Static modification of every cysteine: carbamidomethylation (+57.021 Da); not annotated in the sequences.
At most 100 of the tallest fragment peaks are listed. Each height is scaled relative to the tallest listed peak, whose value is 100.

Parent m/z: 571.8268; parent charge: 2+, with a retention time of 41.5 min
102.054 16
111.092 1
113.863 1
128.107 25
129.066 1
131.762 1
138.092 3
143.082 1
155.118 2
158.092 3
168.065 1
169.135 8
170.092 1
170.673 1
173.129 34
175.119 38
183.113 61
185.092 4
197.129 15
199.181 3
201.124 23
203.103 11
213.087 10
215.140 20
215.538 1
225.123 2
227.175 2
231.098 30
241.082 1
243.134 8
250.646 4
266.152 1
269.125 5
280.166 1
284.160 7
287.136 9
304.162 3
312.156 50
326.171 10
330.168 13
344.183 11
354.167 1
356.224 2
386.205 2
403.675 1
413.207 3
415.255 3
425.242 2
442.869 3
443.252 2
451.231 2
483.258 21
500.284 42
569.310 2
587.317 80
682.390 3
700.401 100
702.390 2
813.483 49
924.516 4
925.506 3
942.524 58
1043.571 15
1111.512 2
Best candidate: VTEILSPVER
How sure: 0.99
Could also be: -
PTMs: none; Neutral mass: 1141.639 Da
Ions assigned: 102.05 (immonium E) | 158.09 (y1-NH3+) | 169.14 (int. PV-CO) | 173.13 (a2+) | 175.12 (y1+) | 183.11 (b2-H2O+) | 185.09 (int. SP) | 197.13 (int. PV) | 199.18 (int. IL-CO) | 201.12 (b2+) | 203.10 (int. TE-CO) | 213.09 (int. TE-H2O) | 215.14 (int. EI-CO) | 225.12 (int. EI-H2O) | 227.18 (int. IL) | 231.10 (int. TE) | 243.13 (int. EI) | 266.15 (int. SPV-H2O) | 284.16 (int. SPV) | 287.14 (y2-NH3+) | 304.16 (y2+) | 312.16 (b3-H2O+) | 326.17 (int. PVE) | 330.17 (b3+) | 344.18 (int. TEI) | 386.21 (y3-NH3+) | 413.21 (int. SPVE) | 415.26 (a4+) | 425.24 (b4-H2O+) | 443.25 (b4+) | 483.26 (y4-NH3+) | 500.28 (y4+) | 569.31 (y5-H2O+) | 587.32 (y5+) | 682.39 (y6-H2O+) | 700.40 (y6+) | 813.48 (y7+) | 924.52 (y8-H2O+) | 925.51 (y8-NH3+) | 942.52 (y8+) | 1043.57 (y9+)

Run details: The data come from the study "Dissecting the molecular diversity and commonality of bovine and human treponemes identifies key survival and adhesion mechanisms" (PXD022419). Protein cleavage by trypsin. The mass spectrometer used for acquisition was Q Exactive.